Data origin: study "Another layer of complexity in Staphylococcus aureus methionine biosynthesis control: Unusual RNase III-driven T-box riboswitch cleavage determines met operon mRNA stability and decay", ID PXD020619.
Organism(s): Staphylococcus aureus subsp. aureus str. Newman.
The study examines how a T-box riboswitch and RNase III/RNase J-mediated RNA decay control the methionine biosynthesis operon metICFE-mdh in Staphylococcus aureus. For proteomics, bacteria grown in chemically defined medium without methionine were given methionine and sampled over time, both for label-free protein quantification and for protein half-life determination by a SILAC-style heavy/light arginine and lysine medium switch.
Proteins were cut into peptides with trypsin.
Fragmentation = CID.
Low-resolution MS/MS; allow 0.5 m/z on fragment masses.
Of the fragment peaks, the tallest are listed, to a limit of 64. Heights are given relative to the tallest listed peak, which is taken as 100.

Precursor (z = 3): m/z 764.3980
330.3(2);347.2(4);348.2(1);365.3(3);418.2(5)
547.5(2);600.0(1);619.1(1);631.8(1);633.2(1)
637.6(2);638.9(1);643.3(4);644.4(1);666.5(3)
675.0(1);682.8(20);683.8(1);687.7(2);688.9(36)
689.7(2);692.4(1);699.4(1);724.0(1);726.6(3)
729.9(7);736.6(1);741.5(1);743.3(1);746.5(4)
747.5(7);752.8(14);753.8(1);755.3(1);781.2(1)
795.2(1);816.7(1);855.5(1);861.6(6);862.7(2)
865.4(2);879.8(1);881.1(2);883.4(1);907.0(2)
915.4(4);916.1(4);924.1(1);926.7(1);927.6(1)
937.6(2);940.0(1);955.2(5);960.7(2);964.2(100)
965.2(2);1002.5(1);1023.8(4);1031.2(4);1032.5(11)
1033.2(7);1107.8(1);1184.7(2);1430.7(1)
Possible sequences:
  NIHPTYSLEEFVNSLEK[Label:13C(6)15N(2)]PR[Label:13C(6)15N(4)], firm
PTMs: a heavy SILAC label on K17 and a heavy SILAC label on R19
Explained intensity: 61%
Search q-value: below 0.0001
Protein: 6-phosphogluconate dehydrogenase, decarboxylating (gnd, Q931R3)
Protein positions: 49-67
Neutral mass: 2290.172 Da
Order not fixed by the main ion series: N1-I2, Y6-F11, S14-E16, K17-R19
Explained peaks: 418.2 = y3 | 747.5 = y6 | 861.6 = y7 | 865.4 = y14^2 | 915.4 = y15^2 | 964.2 = y16^2 | 1032.5 = y17^2 | 688.9 = y17^3 | 365.3 = b3 | 666.5 = b11^2 | 955.2 = y16-18^2 | 1023.8 = y17-18^2 | 347.2 = b3-18 | 862.7 = y7 iso1